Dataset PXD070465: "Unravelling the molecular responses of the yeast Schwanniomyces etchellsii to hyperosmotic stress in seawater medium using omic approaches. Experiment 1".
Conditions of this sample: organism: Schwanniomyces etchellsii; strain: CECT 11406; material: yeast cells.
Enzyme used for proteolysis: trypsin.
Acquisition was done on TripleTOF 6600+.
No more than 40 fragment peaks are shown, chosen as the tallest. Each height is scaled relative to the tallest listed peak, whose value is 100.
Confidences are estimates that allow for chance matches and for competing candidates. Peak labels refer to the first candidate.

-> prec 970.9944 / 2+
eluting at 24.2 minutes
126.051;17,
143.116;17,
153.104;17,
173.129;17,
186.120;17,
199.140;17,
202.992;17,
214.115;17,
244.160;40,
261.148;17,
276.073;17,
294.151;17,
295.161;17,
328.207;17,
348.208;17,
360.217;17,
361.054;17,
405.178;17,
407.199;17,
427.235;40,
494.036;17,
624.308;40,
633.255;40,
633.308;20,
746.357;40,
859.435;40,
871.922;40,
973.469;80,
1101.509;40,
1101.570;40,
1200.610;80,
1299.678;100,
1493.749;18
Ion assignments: y5 (633.255), y6 (746.357), y7 (859.435), y8 (973.469), y10 (1200.610), y11 (1299.678), y16++ (871.922), b2 (199.140), b5 (427.235), b7-H2O (624.308)
Peptide call: VVGGNSQVVQNLLDC[Carbamidomethyl]NPK
Est. probability: 90%
Modifications: carbamidomethylation on C15
Chemical formula: C81H137N25O28S
Theoretical neutral mass: 1939.9786 Da
Precursor error: -2.2 ppm
Intensity explained: 53%
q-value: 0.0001
Order not fixed by the main ion series: G3-N5, S6-Q7, V9-Q10, D14-K18